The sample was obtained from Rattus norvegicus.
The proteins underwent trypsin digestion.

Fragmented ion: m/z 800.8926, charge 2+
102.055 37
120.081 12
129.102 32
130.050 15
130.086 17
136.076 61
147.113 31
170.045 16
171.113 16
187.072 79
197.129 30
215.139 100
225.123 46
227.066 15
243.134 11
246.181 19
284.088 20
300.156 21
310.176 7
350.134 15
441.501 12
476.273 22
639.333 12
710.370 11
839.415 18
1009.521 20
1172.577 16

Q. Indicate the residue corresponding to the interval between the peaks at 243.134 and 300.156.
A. Gap: 57.022 | Match: glycine (G) | Residue mass: 57.021

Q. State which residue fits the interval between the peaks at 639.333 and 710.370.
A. The observed gap, 71.037, agrees with the residue mass of alanine (A), 71.037.

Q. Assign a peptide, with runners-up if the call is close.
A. ELGEYGLQ(deam)AYTEVK (confident)

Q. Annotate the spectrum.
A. a2 at 215.139; internal-GE at 187.072; immonium Y at 136.076; b2-H2O at 225.123; a1 at 102.055; y1-H2O at 129.102; y1 at 147.113; y4 at 476.273; b3 at 300.156; y9 at 1009.521; y2 at 246.181; y7 at 839.415; y1-NH3 at 130.086; y10 at 1172.577; internal-LG at 171.113; internal-GEY at 350.134; y5 at 639.333; b2 at 243.134; y6 at 710.370